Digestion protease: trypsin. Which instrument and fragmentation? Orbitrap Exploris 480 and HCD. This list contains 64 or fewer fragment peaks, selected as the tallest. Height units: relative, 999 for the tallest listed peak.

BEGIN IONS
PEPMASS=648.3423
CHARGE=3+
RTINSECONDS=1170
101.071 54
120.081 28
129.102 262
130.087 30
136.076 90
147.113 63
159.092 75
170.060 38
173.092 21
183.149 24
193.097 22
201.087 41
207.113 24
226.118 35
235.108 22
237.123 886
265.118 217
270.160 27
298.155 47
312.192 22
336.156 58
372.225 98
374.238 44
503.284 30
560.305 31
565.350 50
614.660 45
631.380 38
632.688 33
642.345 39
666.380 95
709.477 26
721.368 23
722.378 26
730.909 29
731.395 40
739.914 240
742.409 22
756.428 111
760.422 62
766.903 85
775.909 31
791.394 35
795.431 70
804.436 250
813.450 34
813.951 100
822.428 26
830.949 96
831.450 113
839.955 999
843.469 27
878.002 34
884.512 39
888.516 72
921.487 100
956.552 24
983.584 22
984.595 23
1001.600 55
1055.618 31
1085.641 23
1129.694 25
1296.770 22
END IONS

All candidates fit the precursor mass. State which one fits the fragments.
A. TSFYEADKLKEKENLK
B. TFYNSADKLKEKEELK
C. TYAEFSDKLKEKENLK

The peptide is TYAEFSDKLKEKENLK (C).

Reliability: secure
What each peak is:
120.081	imm. F
129.102	y1-H2O
130.087	y1-NH3
136.076	imm. Y
147.113	y1
173.092	AE-CO internal
201.087	AE internal
207.113	YA-CO internal
235.108	YA internal
237.123	a2
265.118	b2
336.156	b3
374.238	y3
503.284	y4
560.305	y14+++
565.350	y9++
614.660	y15+++
631.380	y5
642.345	p-H2O+++
666.380	y11++
730.909	y12-H2O++
731.395	y12-NH3++
739.914	y12++
742.409	y6-H2O
760.422	y6
795.431	y13-H2O++
804.436	y13++
830.949	y14-H2O++
831.450	y14-H2O++ isotope
839.955	y14++
888.516	y7
921.487	y15++
983.584	y8-H2O
984.595	y8-H2O isotope
1001.600	y8
1129.694	y9